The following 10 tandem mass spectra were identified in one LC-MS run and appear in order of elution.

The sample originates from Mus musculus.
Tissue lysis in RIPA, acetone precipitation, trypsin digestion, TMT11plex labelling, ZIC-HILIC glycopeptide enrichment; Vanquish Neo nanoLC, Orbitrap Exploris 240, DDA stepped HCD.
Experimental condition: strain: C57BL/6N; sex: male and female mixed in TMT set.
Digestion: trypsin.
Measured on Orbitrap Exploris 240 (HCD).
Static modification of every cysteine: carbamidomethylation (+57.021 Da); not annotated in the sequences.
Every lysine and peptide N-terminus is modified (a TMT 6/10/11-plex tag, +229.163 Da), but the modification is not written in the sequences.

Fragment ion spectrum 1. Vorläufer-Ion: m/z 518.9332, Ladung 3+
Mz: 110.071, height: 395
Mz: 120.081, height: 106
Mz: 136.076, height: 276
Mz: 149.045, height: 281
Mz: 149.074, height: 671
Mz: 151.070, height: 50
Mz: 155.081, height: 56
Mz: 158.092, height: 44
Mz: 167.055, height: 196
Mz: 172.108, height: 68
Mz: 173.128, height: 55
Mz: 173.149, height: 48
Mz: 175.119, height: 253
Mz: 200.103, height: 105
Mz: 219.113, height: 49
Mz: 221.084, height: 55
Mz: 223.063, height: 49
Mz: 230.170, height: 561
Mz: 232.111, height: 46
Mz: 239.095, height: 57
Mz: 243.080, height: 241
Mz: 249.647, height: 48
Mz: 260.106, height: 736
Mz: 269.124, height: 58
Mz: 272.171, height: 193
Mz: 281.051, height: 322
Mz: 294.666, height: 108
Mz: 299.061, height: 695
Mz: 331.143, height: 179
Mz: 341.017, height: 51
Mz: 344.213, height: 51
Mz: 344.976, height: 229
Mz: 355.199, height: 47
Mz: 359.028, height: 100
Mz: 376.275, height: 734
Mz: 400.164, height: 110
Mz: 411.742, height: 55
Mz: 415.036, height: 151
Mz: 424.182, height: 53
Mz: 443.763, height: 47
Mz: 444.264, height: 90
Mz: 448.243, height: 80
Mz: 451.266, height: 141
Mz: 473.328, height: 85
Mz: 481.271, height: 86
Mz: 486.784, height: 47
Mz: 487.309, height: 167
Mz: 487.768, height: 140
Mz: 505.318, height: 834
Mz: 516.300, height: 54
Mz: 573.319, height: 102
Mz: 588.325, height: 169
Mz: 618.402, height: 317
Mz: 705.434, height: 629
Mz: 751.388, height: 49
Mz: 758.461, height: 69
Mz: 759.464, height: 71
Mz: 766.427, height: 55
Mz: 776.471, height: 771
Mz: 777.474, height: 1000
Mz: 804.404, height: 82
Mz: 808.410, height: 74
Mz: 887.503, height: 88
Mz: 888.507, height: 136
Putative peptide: AGTGGSSGYHYLR
Match probability: 90%
Modifications: only the fixed ones; Bond coverage: 7 of 12; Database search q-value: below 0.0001; Taxon: Mus musculus; Observed mass: 1553.778 Da
Marked peaks:
- 175.119: y1
- 451.266: y3
- 588.325: y4
- 294.666: y4(2+)
- 751.388: y5
- 808.410: y6
- 516.300: b4
- 573.319: b5
- 804.404: b8
- 158.092: y1-NH3
- 110.071: immonium H
- 136.076: immonium Y
- 230.170: intact tag

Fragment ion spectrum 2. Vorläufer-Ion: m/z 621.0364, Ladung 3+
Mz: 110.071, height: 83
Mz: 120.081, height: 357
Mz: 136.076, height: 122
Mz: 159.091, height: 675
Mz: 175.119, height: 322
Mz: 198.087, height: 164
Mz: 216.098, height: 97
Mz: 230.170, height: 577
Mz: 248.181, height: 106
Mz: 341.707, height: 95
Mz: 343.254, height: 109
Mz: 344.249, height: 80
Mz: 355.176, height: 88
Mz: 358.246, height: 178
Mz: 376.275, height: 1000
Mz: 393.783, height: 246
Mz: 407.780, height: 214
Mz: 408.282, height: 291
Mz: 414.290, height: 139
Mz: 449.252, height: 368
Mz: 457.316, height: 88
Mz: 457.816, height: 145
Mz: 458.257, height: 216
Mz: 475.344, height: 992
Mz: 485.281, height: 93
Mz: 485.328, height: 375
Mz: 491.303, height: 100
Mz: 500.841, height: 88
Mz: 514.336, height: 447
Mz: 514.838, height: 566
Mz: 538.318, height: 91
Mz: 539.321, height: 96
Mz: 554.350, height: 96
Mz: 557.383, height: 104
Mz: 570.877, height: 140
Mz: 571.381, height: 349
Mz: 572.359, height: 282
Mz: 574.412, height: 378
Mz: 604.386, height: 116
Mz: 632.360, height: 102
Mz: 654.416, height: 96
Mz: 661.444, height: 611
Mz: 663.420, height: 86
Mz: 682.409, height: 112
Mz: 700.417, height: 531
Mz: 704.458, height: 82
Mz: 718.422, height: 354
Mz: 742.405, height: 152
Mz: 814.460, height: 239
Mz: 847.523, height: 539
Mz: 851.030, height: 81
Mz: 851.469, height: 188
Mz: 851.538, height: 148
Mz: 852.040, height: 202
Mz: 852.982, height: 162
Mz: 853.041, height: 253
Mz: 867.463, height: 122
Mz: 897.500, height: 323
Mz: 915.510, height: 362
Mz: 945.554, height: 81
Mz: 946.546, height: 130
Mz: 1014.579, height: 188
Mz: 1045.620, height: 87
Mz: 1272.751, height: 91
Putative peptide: IAASQNTVWSVVK
Match probability: 99%
Modifications: only the fixed ones; Bond coverage: 12 of 12; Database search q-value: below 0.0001; Taxon: Mus musculus; Observed mass: 1860.087 Da
Marked peaks:
- 376.275: y1
- 475.344: y2
- 574.412: y3
- 661.444: y4
- 847.523: y5
- 343.254: b1
- 414.290: b2
- 485.328: b3
- 572.359: b4
- 700.417: b5
- 814.460: b6
- 915.510: b7
- 1014.579: b8
- 557.383: y3-NH3
- 554.350: b4-H2O
- 682.409: b5-H2O
- 897.500: b7-H2O
- 198.087: SQ-H2O internal
- 216.098: SQ internal
- 159.091: immonium W
- 230.170: intact tag

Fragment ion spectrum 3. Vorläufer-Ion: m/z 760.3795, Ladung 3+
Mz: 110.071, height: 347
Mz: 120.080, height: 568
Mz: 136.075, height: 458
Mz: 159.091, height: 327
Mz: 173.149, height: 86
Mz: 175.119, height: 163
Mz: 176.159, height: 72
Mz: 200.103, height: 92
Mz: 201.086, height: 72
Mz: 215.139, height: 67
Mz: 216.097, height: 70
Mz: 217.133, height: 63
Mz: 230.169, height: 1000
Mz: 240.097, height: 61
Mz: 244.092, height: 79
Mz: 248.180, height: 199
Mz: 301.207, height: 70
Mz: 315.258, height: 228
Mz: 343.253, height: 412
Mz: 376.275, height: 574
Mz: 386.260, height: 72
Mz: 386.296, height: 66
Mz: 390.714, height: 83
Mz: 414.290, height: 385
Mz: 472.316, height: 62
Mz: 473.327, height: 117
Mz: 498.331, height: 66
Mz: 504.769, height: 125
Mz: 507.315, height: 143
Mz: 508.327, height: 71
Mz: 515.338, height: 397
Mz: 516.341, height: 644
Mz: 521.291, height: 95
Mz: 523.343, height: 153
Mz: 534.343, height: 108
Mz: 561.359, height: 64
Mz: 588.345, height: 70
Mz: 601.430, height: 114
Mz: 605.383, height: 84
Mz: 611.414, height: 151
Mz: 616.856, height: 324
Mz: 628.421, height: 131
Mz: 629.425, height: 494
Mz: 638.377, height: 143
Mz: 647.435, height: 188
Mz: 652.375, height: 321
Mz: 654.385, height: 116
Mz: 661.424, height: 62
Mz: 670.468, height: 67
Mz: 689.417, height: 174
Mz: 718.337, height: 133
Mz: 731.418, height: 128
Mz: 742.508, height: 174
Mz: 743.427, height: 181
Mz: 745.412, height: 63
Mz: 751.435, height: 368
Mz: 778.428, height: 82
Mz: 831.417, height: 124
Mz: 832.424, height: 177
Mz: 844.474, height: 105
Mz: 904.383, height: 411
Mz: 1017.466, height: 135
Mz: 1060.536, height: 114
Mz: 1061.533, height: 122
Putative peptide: SDENNDLPSSFTGYFK
Match probability: 90%
Modifications: only the fixed ones; Bond coverage: 6 of 15; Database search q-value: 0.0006; Taxon: Mus musculus; Observed mass: 2278.117 Da
Marked peaks:
- 376.275: y1
- 523.343: y2
- 743.427: y4
- 844.474: y5
- 904.383: b6
- 1017.466: b7
- 120.080: immonium F
- 136.075: immonium Y
- 230.169: intact tag

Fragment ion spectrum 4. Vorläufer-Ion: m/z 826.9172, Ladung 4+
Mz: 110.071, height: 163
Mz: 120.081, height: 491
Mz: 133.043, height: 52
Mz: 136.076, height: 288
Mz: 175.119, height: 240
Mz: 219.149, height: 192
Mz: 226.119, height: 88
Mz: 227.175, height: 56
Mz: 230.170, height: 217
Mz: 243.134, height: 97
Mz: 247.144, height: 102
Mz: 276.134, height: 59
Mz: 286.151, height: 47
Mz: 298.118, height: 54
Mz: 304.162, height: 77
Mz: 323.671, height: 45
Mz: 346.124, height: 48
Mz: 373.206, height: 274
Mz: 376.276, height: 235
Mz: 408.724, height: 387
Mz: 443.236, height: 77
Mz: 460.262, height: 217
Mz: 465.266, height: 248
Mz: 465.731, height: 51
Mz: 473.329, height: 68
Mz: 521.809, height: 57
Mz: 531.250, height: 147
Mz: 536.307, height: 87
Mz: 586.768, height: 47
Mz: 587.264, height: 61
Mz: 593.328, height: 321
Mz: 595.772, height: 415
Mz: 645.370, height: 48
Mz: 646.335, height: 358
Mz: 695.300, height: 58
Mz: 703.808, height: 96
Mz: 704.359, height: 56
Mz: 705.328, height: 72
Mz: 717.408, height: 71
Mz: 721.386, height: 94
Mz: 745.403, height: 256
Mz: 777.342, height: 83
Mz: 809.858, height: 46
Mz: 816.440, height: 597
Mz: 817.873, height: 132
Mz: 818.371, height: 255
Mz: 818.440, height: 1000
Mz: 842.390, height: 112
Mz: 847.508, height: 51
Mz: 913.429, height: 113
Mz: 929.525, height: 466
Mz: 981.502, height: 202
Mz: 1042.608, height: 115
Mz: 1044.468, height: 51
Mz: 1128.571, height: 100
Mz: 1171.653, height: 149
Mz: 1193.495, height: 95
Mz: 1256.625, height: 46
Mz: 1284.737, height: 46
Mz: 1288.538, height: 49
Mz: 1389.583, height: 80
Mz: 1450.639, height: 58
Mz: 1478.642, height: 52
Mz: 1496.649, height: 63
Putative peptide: GTSGNVALLELGCGTGANFQFYPQGCK
Match probability: 99%
Modifications: only the fixed ones; Bond coverage: 15 of 26; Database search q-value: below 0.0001; Taxon: Mus musculus; Observed mass: 3303.640 Da
Marked peaks:
- 376.276: y1
- 536.307: y2
- 593.328: y3
- 721.386: y4
- 818.440: y5
- 981.502: y6
- 1128.571: y7
- 1256.625: y8
- 646.335: b5
- 745.403: b6
- 816.440: b7
- 929.525: b8
- 1042.608: b9
- 1171.653: b10
- 1284.737: b11
- 704.359: y4-NH3
- 717.408: a6
- 226.119: PQ internal
- 227.175: LL internal
- 243.134: LE internal
- 276.134: FQ internal
- 120.081: immonium F
- 133.043: immonium C(cam)
- 136.076: immonium Y
- 230.170: intact tag

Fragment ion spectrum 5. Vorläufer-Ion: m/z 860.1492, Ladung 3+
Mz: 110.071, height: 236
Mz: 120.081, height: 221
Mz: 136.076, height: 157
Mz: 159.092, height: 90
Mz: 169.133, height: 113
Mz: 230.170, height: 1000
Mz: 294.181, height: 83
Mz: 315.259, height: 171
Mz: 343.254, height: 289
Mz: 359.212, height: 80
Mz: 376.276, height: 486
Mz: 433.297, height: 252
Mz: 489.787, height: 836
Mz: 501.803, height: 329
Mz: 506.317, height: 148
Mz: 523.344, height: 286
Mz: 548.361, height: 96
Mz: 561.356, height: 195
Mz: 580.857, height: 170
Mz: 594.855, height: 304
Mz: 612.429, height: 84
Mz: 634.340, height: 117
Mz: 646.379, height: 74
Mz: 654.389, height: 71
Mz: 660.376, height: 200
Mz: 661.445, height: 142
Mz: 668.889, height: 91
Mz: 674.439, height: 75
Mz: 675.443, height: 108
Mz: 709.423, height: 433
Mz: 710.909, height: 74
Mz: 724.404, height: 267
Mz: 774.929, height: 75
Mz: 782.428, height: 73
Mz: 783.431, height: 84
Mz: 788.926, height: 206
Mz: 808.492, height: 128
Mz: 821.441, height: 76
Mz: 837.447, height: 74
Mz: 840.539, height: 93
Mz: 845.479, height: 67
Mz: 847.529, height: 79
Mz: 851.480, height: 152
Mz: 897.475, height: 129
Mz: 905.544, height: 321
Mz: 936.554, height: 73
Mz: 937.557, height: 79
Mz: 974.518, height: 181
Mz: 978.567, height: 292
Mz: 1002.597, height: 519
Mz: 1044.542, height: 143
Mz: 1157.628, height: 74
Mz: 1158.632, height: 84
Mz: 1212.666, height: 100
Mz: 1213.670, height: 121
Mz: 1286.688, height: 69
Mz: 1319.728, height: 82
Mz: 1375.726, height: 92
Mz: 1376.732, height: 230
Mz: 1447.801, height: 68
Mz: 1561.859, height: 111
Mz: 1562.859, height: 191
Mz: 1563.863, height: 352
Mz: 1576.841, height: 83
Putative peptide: EFKDPLMQEPPVWFK
Match probability: 99%
Modifications: only the fixed ones; Bond coverage: 11 of 14; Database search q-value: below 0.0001; Taxon: Mus musculus; Observed mass: 2577.426 Da
Marked peaks:
- 376.276: y1
- 523.344: y2
- 709.423: y3
- 808.492: y4
- 905.544: y5
- 1002.597: y6
- 501.803: y6(2+)
- 359.212: b1
- 978.567: b4
- 489.787: b4(2+)
- 594.855: b6(2+)
- 660.376: b7(2+)
- 1447.801: b8
- 724.404: b8(2+)
- 1576.841: b9
- 788.926: b9(2+)
- 837.447: b10(2+)
- 506.317: y2-NH3
- 294.181: PPV internal
- 120.081: immonium F
- 159.092: immonium W
- 230.170: intact tag

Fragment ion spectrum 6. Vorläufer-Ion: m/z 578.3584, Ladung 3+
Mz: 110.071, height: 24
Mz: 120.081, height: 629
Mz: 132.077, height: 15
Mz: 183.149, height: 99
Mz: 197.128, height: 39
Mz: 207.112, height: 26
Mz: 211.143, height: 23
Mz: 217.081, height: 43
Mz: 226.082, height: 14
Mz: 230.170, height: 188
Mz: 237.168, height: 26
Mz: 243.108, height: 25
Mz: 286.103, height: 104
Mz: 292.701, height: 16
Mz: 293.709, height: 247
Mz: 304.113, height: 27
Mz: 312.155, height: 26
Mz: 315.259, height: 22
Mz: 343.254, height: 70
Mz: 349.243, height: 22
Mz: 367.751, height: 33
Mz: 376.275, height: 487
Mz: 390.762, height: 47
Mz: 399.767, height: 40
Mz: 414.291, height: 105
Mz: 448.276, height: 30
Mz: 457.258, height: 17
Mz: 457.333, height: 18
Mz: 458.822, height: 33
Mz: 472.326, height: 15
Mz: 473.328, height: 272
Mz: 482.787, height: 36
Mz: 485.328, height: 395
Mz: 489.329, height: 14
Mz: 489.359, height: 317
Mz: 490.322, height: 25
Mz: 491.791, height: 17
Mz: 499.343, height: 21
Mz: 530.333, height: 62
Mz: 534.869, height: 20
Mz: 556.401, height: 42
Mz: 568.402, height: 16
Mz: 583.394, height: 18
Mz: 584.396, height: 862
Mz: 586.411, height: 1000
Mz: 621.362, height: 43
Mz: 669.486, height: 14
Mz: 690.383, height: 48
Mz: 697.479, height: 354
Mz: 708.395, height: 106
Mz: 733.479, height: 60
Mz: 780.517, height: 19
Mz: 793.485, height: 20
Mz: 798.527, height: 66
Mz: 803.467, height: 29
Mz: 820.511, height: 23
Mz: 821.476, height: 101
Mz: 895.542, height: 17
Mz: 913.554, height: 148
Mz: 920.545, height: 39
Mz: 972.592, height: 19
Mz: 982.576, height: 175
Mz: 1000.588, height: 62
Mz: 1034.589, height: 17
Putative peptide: IAAVLTDSFPLK
Match probability: 99%
Modifications: only the fixed ones; Bond coverage: 11 of 11; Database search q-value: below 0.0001; Taxon: Mus musculus; Observed mass: 1732.053 Da
Marked peaks:
- 376.275: y1
- 489.359: y2
- 586.411: y3
- 293.709: y3(2+)
- 733.479: y4
- 820.511: y5
- 343.254: b1
- 414.291: b2
- 485.328: b3
- 584.396: b4
- 697.479: b5
- 798.527: b6
- 913.554: b7
- 1000.588: b8
- 568.402: y3-H2O
- 780.517: b6-H2O
- 895.542: b7-H2O
- 982.576: b8-H2O
- 315.259: a1
- 457.333: a3
- 556.401: a4
- 669.486: a5
- 972.592: a8
- 183.149: PL-CO internal
- 211.143: PL internal
- 217.081: TD internal
- 286.103: TDS-H2O internal
- 304.113: TDS internal
- 120.081: immonium F
- 230.170: intact tag

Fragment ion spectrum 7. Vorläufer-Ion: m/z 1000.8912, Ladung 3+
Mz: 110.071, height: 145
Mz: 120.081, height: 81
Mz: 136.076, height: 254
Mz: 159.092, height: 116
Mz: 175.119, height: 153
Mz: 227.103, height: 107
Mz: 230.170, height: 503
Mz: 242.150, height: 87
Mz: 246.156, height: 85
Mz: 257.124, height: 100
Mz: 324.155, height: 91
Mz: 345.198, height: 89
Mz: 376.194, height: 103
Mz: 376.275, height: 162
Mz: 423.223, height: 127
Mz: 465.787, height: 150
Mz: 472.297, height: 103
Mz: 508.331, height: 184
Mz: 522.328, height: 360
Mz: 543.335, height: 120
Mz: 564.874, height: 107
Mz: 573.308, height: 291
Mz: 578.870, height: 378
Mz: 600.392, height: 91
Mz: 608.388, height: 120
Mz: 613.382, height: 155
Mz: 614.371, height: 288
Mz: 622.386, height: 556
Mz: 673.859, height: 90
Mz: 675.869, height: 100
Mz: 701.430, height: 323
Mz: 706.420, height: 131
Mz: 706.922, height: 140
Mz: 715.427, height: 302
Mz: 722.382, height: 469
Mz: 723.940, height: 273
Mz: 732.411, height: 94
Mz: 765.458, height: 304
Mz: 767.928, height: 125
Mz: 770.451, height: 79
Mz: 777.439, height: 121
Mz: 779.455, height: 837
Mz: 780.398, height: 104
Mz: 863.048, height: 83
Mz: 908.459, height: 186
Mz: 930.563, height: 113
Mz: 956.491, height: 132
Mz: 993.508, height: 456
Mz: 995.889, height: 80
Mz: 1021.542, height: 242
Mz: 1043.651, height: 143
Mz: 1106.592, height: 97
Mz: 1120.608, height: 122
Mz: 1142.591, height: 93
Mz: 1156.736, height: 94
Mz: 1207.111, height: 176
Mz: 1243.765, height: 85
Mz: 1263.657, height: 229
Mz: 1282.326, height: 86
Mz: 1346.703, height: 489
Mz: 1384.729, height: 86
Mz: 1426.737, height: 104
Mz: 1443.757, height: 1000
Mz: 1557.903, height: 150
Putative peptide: DIDKIISWQPPEVIQQYLSGGR
Match probability: 99%
Modifications: only the fixed ones; Bond coverage: 15 of 21; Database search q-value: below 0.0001; Taxon: Mus musculus; Observed mass: 2999.652 Da
Marked peaks:
- 175.119: y1
- 376.194: y4
- 780.398: y7
- 908.459: y8
- 1021.542: y9
- 1120.608: y10
- 1346.703: y12
- 673.859: y12(2+)
- 1443.757: y13
- 722.382: y13(2+)
- 345.198: b1
- 573.308: b3
- 930.563: b4
- 465.787: b4(2+)
- 1043.651: b5
- 522.328: b5(2+)
- 1156.736: b6
- 578.870: b6(2+)
- 1243.765: b7
- 622.386: b7(2+)
- 715.427: b8(2+)
- 1557.903: b9
- 779.455: b9(2+)
- 1426.737: y13-NH3
- 613.382: b7-H2O(2+)
- 706.420: b8-H2O(2+)
- 770.451: b9-H2O(2+)
- 227.103: PE internal
- 242.150: IQ internal
- 257.124: QQ internal
- 324.155: PPE internal
- 423.223: PPEV internal
- 136.076: immonium Y
- 159.092: immonium W
- 230.170: intact tag
- 706.922: b8-H2O(2+)+i

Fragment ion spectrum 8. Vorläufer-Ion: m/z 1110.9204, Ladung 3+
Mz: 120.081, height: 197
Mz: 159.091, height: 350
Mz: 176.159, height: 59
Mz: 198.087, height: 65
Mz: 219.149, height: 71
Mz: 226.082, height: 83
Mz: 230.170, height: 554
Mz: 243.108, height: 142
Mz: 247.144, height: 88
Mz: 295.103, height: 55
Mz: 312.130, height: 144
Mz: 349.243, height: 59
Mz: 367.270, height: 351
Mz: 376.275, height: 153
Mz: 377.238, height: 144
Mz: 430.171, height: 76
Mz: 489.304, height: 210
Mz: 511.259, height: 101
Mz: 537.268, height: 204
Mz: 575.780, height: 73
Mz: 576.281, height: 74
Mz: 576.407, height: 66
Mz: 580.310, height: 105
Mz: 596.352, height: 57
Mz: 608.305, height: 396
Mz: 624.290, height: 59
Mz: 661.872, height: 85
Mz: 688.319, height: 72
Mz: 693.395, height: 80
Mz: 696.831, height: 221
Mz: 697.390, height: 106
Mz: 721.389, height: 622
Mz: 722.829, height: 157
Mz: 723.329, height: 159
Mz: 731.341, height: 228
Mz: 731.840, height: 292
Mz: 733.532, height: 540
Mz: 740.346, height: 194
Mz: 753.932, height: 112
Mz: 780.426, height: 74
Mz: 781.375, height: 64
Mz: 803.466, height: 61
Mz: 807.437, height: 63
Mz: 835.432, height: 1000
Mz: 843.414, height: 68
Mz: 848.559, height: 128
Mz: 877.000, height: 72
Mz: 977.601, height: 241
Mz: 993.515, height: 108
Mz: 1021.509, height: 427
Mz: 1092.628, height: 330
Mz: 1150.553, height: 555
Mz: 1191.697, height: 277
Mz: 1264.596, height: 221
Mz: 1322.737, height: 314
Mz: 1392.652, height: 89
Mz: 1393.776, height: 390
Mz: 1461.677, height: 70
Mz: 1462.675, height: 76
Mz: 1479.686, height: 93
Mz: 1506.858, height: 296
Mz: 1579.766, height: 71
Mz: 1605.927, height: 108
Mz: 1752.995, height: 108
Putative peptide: FCALNWENQSVFVLAMVDEDKK
Match probability: 99%
Modifications: only the fixed ones; Bond coverage: 21 of 21; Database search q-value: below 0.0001; Taxon: Mus musculus; Observed mass: 3329.739 Da
Marked peaks:
- 376.275: y1
- 733.532: y2
- 367.270: y2(2+)
- 848.559: y3
- 977.601: y4
- 489.304: y4(2+)
- 1092.628: y5
- 1191.697: y6
- 596.352: y6(2+)
- 1322.737: y7
- 661.872: y7(2+)
- 1393.776: y8
- 697.390: y8(2+)
- 1506.858: y9
- 753.932: y9(2+)
- 1605.927: y10
- 803.466: y10(2+)
- 1752.995: y11
- 877.000: y11(2+)
- 377.238: b1
- 537.268: b2
- 608.305: b3
- 721.389: b4
- 835.432: b5
- 1021.509: b6
- 1150.553: b7
- 1264.596: b8
- 1392.652: b9
- 1479.686: b10
- 1461.677: b10-H2O
- 349.243: a1
- 580.310: a3
- 693.395: a4
- 807.437: a5
- 993.515: a6
- 219.149: VF-CO internal
- 243.108: NQ internal
- 247.144: VF internal
- 430.171: NWE internal
- 120.081: immonium F
- 159.091: immonium W
- 230.170: intact tag
- 1462.675: b10-H2O+i

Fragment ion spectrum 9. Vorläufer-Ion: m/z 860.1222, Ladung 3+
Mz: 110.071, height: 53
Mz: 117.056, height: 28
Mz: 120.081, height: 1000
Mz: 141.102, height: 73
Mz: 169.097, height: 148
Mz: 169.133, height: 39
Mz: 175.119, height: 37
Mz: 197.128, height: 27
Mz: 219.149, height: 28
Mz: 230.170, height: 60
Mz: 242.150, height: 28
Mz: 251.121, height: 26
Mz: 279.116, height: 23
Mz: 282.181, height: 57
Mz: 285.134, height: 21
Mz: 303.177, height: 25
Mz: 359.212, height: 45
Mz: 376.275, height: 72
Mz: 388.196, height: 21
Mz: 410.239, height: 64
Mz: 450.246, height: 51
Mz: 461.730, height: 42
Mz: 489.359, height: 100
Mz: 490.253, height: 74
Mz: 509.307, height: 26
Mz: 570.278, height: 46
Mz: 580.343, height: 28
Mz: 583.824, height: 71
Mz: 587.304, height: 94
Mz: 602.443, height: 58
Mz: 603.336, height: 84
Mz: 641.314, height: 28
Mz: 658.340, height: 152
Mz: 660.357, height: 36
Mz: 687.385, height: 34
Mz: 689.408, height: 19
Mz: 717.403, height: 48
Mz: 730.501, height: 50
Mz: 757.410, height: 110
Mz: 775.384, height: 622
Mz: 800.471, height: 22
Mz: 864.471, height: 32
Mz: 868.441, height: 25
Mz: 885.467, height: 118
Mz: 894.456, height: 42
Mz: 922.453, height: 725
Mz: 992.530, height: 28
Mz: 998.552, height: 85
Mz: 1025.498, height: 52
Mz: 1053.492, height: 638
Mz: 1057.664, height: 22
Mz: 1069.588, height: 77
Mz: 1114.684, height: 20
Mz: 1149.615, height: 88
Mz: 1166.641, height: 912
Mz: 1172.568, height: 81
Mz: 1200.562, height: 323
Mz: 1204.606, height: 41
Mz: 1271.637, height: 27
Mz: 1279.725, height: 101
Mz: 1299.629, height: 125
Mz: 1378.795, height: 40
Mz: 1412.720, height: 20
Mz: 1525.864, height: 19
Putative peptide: EMLGDFMFVIPALQVAHFQR
Match probability: 99%
Modifications: only the fixed ones; Bond coverage: 19 of 19; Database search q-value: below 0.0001; Taxon: Mus musculus; Observed mass: 2577.345 Da
Marked peaks:
- 175.119: y1
- 303.177: y2
- 450.246: y3
- 587.304: y4
- 658.340: y5
- 757.410: y6
- 885.467: y7
- 998.552: y8
- 1069.588: y9
- 1166.641: y10
- 583.824: y10(2+)
- 1279.725: y11
- 1378.795: y12
- 1525.864: y13
- 359.212: b1
- 490.253: b2
- 603.336: b3
- 660.357: b4
- 775.384: b5
- 922.453: b6
- 1053.492: b7
- 1200.562: b8
- 1299.629: b9
- 1412.720: b10
- 570.278: y4-NH3
- 641.314: y5-NH3
- 868.441: y7-NH3
- 1149.615: y10-NH3
- 894.456: a6
- 1025.498: a7
- 1172.568: a8
- 1271.637: a9
- 141.102: PA-CO internal
- 169.097: PA internal
- 242.150: LQ internal
- 251.121: FM-CO internal
- 279.116: FM internal
- 282.181: IPA internal
- 285.134: HF internal
- 410.239: PALQ internal
- 509.307: PALQV internal
- 580.343: PALQVA internal
- 110.071: immonium H
- 120.081: immonium F
- 230.170: intact tag

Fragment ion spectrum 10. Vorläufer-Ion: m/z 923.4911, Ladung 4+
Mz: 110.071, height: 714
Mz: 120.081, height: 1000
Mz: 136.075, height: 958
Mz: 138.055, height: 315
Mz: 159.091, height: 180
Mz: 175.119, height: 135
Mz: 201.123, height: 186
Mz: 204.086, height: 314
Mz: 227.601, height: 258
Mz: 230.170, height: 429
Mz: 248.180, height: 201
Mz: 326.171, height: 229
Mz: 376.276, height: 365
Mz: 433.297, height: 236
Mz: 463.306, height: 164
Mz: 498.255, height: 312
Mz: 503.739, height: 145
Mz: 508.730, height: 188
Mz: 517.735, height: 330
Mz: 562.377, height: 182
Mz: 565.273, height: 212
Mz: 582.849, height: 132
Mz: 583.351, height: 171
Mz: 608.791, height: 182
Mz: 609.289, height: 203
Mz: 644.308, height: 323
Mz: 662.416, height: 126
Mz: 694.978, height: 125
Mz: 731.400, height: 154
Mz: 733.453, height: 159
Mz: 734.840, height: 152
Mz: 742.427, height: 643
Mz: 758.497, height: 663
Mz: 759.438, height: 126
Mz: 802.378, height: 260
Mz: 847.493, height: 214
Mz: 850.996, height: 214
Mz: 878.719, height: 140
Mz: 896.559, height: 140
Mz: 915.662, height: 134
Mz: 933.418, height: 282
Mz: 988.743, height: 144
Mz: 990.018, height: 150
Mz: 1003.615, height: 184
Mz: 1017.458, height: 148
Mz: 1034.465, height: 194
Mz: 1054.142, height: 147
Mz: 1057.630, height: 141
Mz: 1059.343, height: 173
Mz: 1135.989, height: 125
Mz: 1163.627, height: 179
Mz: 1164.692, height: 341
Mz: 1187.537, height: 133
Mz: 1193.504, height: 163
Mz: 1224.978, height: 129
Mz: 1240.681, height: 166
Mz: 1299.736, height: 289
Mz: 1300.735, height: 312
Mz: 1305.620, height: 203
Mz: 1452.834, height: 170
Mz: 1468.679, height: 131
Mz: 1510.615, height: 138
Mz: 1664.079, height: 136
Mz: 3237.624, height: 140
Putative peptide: GGVDDEMTLSAYITMALLESSLPATHPVVSK
Match probability: 90%
Modifications: only the fixed ones; Bond coverage: 11 of 30; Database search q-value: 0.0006; Observed mass: 3689.935 Da
Marked peaks:
- 376.276: y1
- 463.306: y2
- 562.377: y3
- 758.497: y5
- 1164.692: y9
- 582.849: y9(2+)
- 847.493: y14(2+)
- 802.378: b6
- 933.418: b7
- 1034.465: b8
- 1305.620: b11
- 1468.679: b12
- 110.071: immonium H
- 136.075: immonium Y
- 230.170: intact tag
- 583.351: y9(2+)+i